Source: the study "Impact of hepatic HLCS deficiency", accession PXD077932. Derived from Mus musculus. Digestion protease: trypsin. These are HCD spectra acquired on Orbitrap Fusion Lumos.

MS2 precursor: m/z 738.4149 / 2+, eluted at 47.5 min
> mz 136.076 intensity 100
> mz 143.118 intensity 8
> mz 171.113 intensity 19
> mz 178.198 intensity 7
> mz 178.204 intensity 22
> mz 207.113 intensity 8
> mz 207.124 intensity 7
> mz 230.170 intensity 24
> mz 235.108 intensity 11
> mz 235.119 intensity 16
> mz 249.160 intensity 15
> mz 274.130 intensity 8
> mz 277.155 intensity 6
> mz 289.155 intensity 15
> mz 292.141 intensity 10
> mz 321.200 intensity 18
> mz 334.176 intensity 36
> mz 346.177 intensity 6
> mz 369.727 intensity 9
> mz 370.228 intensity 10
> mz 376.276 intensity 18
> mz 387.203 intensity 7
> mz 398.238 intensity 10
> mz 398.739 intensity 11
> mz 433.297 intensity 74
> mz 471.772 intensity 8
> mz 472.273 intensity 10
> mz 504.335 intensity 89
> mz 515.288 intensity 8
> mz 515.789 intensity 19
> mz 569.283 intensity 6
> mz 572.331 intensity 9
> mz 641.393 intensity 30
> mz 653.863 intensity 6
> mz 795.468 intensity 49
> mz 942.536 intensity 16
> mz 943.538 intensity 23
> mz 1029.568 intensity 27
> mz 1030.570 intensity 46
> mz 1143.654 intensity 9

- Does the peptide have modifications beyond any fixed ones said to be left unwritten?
  Yes, this peptide has a TMT 6/10/11-plex tag on K12.

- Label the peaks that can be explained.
  376.276: y1, 433.297: y2, 504.335: y3, 641.393: y4, 795.468: y6, 398.238: y6++, 942.536: y7, 471.772: y7++, 1029.568: y8, 515.288: y8++, 171.113: b2, 334.176: b3, 143.118: a2, 207.113: int. AY-CO, 207.124: int. PH-CO, 235.108: int. AY, 235.119: int. PH, 249.160: int. YI-CO, 277.155: int. YI, 292.141: int. GPH, 136.076: imm Y, 230.170: whole tag

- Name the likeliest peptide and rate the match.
  - VAYISFGPHAGK[TMT6plex], probability 99%